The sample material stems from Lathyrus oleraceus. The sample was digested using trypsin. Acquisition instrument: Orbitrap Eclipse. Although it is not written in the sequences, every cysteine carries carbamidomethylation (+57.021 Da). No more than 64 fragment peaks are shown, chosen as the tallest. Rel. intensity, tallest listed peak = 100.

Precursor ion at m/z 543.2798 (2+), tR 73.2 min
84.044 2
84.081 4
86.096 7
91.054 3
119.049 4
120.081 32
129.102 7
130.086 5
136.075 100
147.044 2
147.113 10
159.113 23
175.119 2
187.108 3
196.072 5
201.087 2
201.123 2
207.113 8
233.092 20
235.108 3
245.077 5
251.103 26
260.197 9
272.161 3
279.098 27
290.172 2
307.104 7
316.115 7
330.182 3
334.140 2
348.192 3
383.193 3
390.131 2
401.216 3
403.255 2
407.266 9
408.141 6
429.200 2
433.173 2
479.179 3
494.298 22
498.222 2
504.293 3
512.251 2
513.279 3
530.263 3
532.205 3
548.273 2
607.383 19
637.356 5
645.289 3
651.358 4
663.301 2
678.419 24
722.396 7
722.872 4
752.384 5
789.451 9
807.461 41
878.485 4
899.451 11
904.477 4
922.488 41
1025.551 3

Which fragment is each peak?
immonium E-H2O: 84.044
immonium K-NH3: 84.081
immonium L/I: 86.096
immonium F: 120.081
y1-H2O+: 129.102
y1-NH3+: 130.086
immonium Y: 136.075
y1+: 147.113
int(EA): 201.087
int(LS): 201.123
int(SF-CO): 207.113
int(SF): 235.108
int(DE): 245.077
a2+: 251.103
y2+: 260.197
int(ALS): 272.161
b2+: 279.098
int(DEA): 316.115
int(LSF-H2O): 330.182
int(LSF): 348.192
b3-H2O+: 390.131
y3+: 407.266
b3+: 408.141
int(DEAL): 429.200
b4+: 479.179
y4+: 494.298
y5+: 607.383
y6+: 678.419
y7-H2O+: 789.451
y7+: 807.461
y8-H2O+: 904.477
y8+: 922.488

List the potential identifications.
YDEALSFLK (confidence 0.99)

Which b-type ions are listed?
b2, b3 and b4.

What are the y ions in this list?
y1, y2, y3, y4, y5, y6, y7 and y8.

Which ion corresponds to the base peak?
The identity of the m/z 136.075 peak is immonium Y: the immonium ion of tyrosine.